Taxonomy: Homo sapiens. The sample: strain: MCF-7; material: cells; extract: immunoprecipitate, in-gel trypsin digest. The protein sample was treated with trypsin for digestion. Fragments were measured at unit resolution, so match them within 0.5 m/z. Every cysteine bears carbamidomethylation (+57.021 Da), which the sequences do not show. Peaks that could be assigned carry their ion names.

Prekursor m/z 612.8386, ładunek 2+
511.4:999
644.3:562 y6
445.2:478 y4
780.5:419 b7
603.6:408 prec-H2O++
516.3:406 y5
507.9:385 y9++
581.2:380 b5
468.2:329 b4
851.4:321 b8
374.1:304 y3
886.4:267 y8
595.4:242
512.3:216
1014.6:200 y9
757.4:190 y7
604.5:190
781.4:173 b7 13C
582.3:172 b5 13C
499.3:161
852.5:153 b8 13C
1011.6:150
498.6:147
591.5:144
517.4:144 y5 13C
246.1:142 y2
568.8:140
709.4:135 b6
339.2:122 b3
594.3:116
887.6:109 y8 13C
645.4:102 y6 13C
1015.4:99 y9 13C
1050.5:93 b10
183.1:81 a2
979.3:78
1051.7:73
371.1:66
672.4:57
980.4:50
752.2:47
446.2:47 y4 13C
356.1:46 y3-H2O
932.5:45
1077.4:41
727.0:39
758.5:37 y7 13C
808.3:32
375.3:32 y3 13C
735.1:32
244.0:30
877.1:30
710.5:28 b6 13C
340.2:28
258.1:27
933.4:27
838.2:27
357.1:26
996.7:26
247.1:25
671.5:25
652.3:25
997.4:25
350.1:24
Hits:
#1 (+26)-ALQELQAAQAR	fairly high
Modifications: an acetaldehyde adduct on the N-terminus
Calculated mass: 1223.6622 Da
Mass error: +0.3 ppm
Intensity explained: 65%
Protein match: KN motif and ankyrin repeat domain-containing protein 2 (KANK2, Q63ZY3)
Protein positions: 299-309
Order taken from the database: A1-L2